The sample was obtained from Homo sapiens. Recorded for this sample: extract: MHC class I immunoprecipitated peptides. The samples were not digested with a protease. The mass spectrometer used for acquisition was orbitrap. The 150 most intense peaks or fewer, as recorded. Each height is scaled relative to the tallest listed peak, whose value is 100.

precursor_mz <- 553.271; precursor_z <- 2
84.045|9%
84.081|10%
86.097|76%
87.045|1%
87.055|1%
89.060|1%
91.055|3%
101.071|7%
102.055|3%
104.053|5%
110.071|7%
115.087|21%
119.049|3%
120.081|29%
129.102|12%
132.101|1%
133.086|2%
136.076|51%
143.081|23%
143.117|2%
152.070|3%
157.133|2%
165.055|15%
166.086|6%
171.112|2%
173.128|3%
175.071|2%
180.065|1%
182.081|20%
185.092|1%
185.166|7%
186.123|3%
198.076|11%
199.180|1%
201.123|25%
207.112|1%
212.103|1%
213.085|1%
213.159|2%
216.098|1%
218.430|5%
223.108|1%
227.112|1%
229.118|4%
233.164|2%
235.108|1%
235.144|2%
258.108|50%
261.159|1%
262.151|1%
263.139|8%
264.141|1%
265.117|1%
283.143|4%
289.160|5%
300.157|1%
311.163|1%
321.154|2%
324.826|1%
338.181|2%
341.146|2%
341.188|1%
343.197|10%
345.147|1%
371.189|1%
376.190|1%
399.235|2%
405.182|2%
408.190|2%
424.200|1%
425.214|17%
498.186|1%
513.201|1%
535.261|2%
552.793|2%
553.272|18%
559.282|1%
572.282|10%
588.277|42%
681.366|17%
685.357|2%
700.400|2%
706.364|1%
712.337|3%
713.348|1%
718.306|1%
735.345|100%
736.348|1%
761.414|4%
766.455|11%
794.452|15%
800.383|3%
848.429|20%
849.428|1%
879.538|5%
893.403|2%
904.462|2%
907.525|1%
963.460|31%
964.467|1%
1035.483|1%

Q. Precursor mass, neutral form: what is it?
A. 1104.527 Da, i.e. (m/z − 1.00728) × 2.

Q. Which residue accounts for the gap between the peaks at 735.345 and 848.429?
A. Between the peaks lies a gap of 113.084, matching leucine or isoleucine (L/I), for which the residue mass is 113.084.

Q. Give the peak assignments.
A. y1 = 182.08, y2 = 338.18, y3 = 425.21, y4 = 588.28, y5 = 735.35, y6 = 848.43, y7 = 963.46, b2 = 143.08, b3 = 258.11, b4 = 371.19, y2-NH3 = 321.15, y3-NH3 = 408.19, a2 = 115.09, a4 = 343.20, prec^2 = 553.27, internal-DI-CO = 201.12, internal-DI = 229.12, internal-IF-CO = 233.16, internal-IF = 261.16, internal-ADI = 300.16, imm(L/I) = 86.10, imm(F) = 120.08, imm(Y) = 136.08, y5 isotope = 736.35, y6 isotope = 849.43, y7 isotope = 964.47

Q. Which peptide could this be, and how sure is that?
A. AADIFYSRY - high, 99%

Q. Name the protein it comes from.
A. Ubiquitin carboxyl-terminal hydrolase 48 (USP48, Q86UV5), residues 534 to 542.